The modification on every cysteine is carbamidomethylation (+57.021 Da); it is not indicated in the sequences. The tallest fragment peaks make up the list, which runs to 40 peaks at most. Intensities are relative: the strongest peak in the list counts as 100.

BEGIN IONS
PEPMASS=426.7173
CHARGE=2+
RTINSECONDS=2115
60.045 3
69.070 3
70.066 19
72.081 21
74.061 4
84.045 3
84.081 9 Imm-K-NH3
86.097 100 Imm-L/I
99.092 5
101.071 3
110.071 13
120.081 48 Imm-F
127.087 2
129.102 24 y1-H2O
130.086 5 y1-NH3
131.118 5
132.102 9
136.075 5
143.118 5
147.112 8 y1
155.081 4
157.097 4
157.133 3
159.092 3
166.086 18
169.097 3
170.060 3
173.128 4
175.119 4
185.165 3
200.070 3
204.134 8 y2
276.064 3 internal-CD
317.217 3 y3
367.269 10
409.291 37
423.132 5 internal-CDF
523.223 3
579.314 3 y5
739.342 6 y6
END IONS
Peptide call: ICDFLGK - 99%
PTMs: only the fixed ones
Molecular formula: C38H61N9O11S
Monoisotopic mass: 851.4211 Da
Matched intensity: 52%
Observed mass: 851.420 Da

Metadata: Recorded for this sample: material: liver. Enzyme: trypsin. Method used for fragmentation: HCD.